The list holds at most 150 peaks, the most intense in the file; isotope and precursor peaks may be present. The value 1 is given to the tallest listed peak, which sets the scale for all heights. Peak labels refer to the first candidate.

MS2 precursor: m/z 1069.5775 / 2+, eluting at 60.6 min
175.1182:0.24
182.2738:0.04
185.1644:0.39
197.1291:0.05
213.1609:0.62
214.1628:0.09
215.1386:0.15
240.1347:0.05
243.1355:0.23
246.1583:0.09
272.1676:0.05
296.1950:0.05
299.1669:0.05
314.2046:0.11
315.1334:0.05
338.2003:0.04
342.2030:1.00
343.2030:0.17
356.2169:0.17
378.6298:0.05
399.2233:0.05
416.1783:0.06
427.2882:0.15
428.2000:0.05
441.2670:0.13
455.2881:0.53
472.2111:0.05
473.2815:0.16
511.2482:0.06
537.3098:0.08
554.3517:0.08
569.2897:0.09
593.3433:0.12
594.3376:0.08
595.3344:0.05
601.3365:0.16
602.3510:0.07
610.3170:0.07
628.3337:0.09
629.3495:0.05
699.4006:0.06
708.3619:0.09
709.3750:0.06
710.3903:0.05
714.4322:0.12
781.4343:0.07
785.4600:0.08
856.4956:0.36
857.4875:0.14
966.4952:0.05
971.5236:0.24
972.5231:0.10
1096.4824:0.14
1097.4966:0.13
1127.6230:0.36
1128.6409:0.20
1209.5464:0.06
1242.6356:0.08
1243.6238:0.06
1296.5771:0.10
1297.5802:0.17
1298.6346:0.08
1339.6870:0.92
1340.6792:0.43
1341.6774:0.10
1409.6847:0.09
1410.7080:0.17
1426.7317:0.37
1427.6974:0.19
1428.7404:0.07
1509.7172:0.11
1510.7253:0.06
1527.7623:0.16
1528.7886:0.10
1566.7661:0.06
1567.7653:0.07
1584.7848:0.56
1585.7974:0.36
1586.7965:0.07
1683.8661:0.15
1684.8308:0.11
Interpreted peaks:
175.12: y1 +R
246.16: y2 +A
473.28: y5 +GGL
601.34: y6 +Q
714.43: y7 +I
785.46: y8 +A
856.50: y9 +A
971.52: y10 +D
1127.62: y12 +GV
1242.64: y13 +D
1339.69: y14 +P
1426.73: y15 +S
1527.76: y16 +T
1584.78: y17 +G
1683.87: y18 +V
213.16: b2 +VI
342.20: b3 +E
455.29: b4 +I
554.35: b5 +V
1409.68: y15-NH3
1566.77: y17-H2O
1567.77: y17-NH3
781.43: b8-H2O
185.16: a2
314.20: a3
427.29: a4
215.14: int IE-CO
243.14: int IE
356.22: int IEI
399.22: int EIVG
214.16: b2 13C
343.20: b3 13C
972.52: y10 13C
1340.68: y14 13C
1341.68: y14 13C2
1585.80: y17 13C
1586.80: y17 13C2
Proposed peptide: VIEIVGTSPDGVDAAIQGGLAR
Estimated confidence: 99%
Other possibilities: -
Elemental formula: C92H156N26O32
Mass error: +1.2 ppm
Matched intensity: 71%
Cleavages seen: 17 of 21
Source protein: Dodecin (A4S10_01588, A0A045H2Q7)
Taxon: Mycobacterium tuberculosis
Observed mass: 2137.140 Da

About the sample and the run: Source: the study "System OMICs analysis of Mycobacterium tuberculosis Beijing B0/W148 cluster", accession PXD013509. Material from Mycobacterium tuberculosis was analysed. Sample details: material: cells; medium: Middlebrook 7H9 with OADC; extract: whole-cell lysate, in-gel trypsin digest. Peptides were produced with trypsin as the protease. For these measurements the instrument was Q Exactive.